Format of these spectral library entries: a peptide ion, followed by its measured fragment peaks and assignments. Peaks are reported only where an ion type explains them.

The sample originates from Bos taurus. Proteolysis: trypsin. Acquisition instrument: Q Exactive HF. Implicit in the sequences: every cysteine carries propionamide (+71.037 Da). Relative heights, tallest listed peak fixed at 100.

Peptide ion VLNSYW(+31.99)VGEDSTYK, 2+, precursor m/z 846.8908
136.075 -- 21 (immonium Y)
185.164 -- 92 (a2)
213.160 -- 55 (b2)
498.254 -- 24 (y4)
799.344 -- 100 (y7)
898.410 -- 49 (y8)
1116.479 -- 24 (y9)
1366.572 -- 39 (y11)
1480.617 -- 27 (y12)
Posterior probability: 90%

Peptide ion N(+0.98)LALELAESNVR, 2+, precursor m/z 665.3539
157.133 -- 32 (int LA-CO)
175.119 -- 25 (y1)
185.128 -- 34 (int LA)
201.123 -- 66 (a2)
229.118 -- 96 (b2)
243.134 -- 10 (int LE)
300.155 -- 82 (b3)
314.170 -- 20 (int ALE)
413.238 -- 13 (b4)
475.261 -- 25 (y4)
514.289 -- 9 (a5)
542.282 -- 17 (b5)
604.301 -- 49 (y5)
675.340 -- 97 (y6)
788.424 -- 93 (y7)
917.469 -- 100 (y8)
1030.564 -- 41 (y9)
1101.579 -- 15 (y10)
Posterior probability: 98%